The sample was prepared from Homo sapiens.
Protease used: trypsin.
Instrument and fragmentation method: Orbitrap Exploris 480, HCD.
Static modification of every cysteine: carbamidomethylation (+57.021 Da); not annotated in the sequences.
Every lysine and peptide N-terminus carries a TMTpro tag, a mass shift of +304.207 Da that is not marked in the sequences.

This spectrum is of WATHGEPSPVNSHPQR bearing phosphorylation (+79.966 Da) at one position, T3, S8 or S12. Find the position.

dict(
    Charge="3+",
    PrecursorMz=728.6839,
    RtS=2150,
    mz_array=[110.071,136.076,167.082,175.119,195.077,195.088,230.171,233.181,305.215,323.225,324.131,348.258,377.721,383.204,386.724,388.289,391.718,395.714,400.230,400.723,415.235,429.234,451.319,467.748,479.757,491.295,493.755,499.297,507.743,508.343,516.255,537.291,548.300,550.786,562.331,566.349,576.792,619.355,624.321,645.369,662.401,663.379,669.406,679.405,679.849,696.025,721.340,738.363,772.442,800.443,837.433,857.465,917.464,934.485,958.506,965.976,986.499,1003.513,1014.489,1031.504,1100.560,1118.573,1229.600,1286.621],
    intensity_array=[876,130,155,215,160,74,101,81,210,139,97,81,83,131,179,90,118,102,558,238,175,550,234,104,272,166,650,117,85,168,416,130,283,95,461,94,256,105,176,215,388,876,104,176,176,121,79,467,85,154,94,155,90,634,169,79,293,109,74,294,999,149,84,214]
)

The location is S8: WATHGEPS[Phospho]PVNSHPQR. The ions y5 at 624.321, y6 at 738.363 and y8 at 934.485 fit S8 and not S12. Ion(s) b5²⁺ at 429.234, b6²⁺ at 493.755 and b3 at 663.379: match for S8, no match for T3.

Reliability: 99%
Fragment ions:
mz,ion
175.119,y1
400.230,y3
537.291,y4
624.321,y5
738.363,y6
837.433,y7
934.485,y8
467.748,y8²⁺
491.295,b1
562.331,b2
663.379,b3
800.443,b4
400.723,b4²⁺
857.465,b5
429.234,b5²⁺
986.499,b6
493.755,b6²⁺
383.204,y3-NH3
721.340,y6-NH3
917.464,y8-NH3
1003.513,y9-H3PO4
1100.560,y10-H3PO4
550.786,y10-H3PO4²⁺
1229.600,y11-H3PO4
1286.621,y12-H3PO4
645.369,b3-H2O
391.718,b4-H2O²⁺
576.792,b8-H3PO4²⁺
772.442,a4
958.506,a6
696.025,prec-H3PO4³⁺
195.088,internal-HG
324.131,internal-HGE
110.071,Imm-H
305.215,tag ion